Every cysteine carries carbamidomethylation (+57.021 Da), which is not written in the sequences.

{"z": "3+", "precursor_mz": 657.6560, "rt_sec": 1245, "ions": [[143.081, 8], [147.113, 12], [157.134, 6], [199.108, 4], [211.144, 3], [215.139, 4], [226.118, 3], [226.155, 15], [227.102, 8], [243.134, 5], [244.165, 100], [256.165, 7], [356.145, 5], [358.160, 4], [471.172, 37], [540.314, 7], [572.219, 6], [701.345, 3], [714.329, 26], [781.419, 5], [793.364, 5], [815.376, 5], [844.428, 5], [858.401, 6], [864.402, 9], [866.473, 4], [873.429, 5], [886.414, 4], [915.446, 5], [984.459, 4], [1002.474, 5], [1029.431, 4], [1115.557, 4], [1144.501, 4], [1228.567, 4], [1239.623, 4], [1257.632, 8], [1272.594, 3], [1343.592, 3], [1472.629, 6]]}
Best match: AAIEDAKKEEATPEEDPK (prob. 99%)
Elemental formula: C83H135N21O34 | Precursor mass error: -0.9 ppm | Bonds covered: 9 of 17 | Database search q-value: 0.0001 | Source protein: Nucleosome assembly protein 1-like 4a (nap1l4a, A0A671XFZ9) | Residues: 114-131 | Neutral mass: 1969.946 Da
Fragment assignments: 244.165 -> y2+, 471.172 -> int PEED, 714.329 -> y6+, 226.155 -> y2-H2O+, 147.113 -> y1+, 864.402 -> b16++, 1257.632 -> b12+, 227.102 -> int PE, 143.081 -> b2+, 256.165 -> b3+, 858.401 -> y15++, 815.376 -> y7+, 243.134 -> int IE, 356.145 -> int PEE, 886.414 -> y8+, 215.139 -> int IE-CO, 1144.501 -> y10+, 199.108 -> int TP, 1239.623 -> b12-H2O+, 358.160 -> int IED, 1272.594 -> y11+

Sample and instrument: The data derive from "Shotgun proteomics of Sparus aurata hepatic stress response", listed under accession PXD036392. The biological material was derived from Sparus aurata. Conditions of this sample: material: liver; trial: overcrowding; time: 54 days. Peptides were produced with trypsin as the protease. Data acquired on Q Exactive.